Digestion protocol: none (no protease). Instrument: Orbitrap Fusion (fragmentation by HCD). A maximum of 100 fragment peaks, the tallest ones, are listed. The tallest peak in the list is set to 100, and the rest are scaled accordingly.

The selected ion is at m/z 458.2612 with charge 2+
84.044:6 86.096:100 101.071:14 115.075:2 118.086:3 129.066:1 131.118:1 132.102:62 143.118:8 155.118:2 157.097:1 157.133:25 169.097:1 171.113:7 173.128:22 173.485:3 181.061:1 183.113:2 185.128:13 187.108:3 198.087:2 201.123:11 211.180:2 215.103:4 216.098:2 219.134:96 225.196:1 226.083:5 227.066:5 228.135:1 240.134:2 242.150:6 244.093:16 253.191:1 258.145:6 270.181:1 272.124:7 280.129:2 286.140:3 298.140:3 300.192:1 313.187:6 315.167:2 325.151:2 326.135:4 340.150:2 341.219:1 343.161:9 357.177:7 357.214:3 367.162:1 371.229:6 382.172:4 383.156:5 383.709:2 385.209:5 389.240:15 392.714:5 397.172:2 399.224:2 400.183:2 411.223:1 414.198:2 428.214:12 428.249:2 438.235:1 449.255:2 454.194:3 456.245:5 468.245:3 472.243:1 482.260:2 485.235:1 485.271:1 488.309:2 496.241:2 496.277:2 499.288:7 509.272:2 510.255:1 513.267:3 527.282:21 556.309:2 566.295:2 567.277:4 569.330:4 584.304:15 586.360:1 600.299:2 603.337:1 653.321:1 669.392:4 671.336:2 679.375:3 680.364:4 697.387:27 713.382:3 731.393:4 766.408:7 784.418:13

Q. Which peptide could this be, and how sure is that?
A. {"ALQDVGISL": 0.99}

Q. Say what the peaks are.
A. {"132.10": "y1", "219.13": "y2", "389.24": "y4", "488.31": "y5", "603.34": "y6", "731.39": "y7", "185.13": "b2", "313.19": "b3", "428.21": "b4", "527.28": "b5", "584.30": "b6", "697.39": "b7", "784.42": "b8", "201.12": "y2-H2O", "371.23": "y4-H2O", "713.38": "y7-H2O", "509.27": "b5-H2O", "510.26": "b5-NH3", "566.30": "b6-H2O", "567.28": "b6-NH3", "679.38": "b7-H2O", "680.36": "b7-NH3", "766.41": "b8-H2O", "157.13": "a2", "499.29": "a5", "556.31": "a6", "669.39": "a7", "449.26": "precursor-H2O(2+)", "143.12": "internal GI-CO", "157.10": "internal VG", "171.11": "internal GI", "187.11": "internal DV-CO", "215.10": "internal DV", "216.10": "internal QD-CO", "240.13": "internal GIS-H2O", "242.15": "internal LQ", "244.09": "internal QD", "258.15": "internal GIS", "270.18": "internal VGI", "272.12": "internal DVG", "343.16": "internal QDV", "357.18": "internal LQD", "357.21": "internal VGIS", "385.21": "internal DVGI", "400.18": "internal QDVG", "456.25": "internal LQDV", "84.04": "immonium Q-NH3", "86.10": "immonium L/I", "101.07": "immonium Q"}

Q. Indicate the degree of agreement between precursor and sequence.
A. The theoretical m/z is 458.2609, which gives an error of +0.6 ppm.